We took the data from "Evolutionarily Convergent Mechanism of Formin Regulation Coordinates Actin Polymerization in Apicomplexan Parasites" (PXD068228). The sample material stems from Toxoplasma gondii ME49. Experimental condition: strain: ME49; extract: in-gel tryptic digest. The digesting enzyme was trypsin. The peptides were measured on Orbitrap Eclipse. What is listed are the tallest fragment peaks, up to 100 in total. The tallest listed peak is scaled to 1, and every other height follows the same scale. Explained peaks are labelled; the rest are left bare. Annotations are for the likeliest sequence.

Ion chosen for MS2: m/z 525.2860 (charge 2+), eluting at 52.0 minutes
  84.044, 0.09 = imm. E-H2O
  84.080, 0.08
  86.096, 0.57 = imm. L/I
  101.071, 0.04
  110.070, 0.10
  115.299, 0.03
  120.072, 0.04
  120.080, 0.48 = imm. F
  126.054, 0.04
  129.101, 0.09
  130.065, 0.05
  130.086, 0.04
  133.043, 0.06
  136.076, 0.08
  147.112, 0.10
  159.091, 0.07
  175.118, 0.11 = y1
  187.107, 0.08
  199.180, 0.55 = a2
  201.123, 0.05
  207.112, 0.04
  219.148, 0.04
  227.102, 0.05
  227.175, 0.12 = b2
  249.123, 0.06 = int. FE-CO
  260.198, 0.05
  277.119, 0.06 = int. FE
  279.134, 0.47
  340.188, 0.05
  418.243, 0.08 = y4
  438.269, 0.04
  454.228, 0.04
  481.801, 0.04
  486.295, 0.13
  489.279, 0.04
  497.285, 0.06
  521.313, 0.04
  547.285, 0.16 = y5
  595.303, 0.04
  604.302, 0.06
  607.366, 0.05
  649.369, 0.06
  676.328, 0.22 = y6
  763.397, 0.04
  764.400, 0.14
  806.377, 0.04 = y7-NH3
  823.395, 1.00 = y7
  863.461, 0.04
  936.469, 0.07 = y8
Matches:
  LIFEESGVR (0.99)
Monoisotopic mass: 1048.5553 Da
Share of listed intensity explained: 59%
Bond coverage: 6 of 8
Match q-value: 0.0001
Protein: ATP-dependent hsl protease ATP-binding subunit hslU, putative (TGME49_210730, A0A125YG24)
Organism: Toxoplasma gondii
Neutral mass: 1048.557 Da